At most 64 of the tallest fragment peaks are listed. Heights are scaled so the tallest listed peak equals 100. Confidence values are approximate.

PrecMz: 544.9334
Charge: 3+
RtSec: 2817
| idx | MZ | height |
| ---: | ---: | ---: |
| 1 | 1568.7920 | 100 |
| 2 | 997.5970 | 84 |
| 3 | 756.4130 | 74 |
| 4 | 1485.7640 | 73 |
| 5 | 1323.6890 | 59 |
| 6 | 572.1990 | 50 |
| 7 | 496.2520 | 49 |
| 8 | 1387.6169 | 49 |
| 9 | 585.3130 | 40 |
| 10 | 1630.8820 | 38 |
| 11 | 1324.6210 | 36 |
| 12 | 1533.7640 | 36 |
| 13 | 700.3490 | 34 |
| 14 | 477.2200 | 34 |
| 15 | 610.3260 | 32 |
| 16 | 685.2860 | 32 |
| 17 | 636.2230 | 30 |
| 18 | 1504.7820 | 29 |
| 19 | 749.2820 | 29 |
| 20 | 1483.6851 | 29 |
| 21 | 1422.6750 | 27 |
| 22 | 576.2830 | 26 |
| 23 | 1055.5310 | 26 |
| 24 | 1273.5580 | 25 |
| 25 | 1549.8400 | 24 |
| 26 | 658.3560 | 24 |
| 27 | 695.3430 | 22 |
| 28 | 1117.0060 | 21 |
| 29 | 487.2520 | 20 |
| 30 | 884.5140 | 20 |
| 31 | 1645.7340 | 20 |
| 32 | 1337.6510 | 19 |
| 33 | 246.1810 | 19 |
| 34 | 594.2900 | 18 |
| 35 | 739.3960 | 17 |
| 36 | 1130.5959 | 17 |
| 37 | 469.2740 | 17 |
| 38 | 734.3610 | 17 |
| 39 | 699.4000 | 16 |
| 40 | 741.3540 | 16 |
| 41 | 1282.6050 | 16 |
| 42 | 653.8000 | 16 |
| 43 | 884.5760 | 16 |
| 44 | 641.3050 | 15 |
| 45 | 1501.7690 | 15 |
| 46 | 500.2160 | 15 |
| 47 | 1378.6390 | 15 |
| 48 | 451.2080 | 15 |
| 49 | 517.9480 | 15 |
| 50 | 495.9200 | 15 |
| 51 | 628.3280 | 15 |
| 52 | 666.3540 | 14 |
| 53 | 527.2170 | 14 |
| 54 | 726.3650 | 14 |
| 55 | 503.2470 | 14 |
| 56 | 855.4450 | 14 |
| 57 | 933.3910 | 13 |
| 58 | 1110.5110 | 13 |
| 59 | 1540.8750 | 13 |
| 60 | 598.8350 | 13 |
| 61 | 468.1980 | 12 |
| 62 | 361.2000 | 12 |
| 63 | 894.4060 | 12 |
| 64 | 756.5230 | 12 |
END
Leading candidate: M[Oxidation]PEM[Oxidation]DLKGPQLDVK, 90%
Mods: oxidation on M1 and oxidation on M4; Molecular formula: C69H117N17O24S2; Theoretical neutral mass: 1631.7899 Da; Precursor error: -7.0 ppm; Backbone bonds with an ion: 6 of 13; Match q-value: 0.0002; Precursor neutral mass: 1631.778 Da; Stretches of unproven order: P2-D5, P9-D12, V13-K14
Peak identities:
| m/z | ion |
|---|---|
| 246.1810 | y2 |
| 495.9200 | y13+++ |
| 572.1990 | b5-CH4SO |
| 585.3130 | y5-NH3 |
| 685.2860 | b6-CH4SO |
| 699.4000 | y6 |
| 739.3960 | y7-NH3 |
| 749.2820 | b6 |
| 756.4130 | y7 |
| 884.5140 | y8 |
| 997.5970 | y9 |
| 1387.6169 | b12 |
| 1485.7640 | y13 |

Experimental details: Sample origin: Homo sapiens. Sample details: material: esophageal biopsy. Digestion of the proteins employed trypsin. Measured on timsTOF Pro 2.